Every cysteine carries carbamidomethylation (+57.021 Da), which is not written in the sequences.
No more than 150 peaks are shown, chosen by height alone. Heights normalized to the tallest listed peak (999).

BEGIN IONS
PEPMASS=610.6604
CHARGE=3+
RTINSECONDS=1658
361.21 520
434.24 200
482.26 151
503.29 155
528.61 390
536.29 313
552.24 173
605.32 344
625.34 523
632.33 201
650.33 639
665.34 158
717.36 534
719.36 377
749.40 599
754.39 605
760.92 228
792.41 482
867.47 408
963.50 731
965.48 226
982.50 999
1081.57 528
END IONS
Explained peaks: 625.34 y6 | 754.39 y7 | 867.47 y8 | 434.24 y8^2+ | 982.50 y9 | 1081.57 y10 | 792.41 y14^2+ | 528.61 y14^3+ | 503.29 b4 | 650.33 b5 | 749.40 b6 | 963.50 b8 | 482.26 b8^2+ | 965.48 y9-NH3 | 719.36 y13-H2O^2+ | 632.33 b5-H2O
Proposed peptide: FVKQM(+15.99)VVDIEGHVNKA
Estimated confidence: 99%
Other possibilities: none
Chemical formula: C81H132N22O24S
Theoretical neutral mass: 1828.9506 Da
Intensity explained: 76%
Cleavages seen: 8 of 15
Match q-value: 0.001
Order not fixed by the main ion series: F1-V2, K3-Q4, G11-A16

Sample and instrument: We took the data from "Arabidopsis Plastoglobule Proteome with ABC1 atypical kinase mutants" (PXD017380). organism=Arabidopsis thaliana. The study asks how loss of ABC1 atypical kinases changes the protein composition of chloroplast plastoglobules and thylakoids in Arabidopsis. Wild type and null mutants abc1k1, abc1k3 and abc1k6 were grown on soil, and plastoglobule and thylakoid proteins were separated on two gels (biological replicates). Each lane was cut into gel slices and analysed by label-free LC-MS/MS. The sample: strain: Col-0; time: 2.5 weeks growth; medium: soil, 16 hour photoperiod. Proteins were cut into peptides with trypsin. For these measurements the instrument was Q Exactive.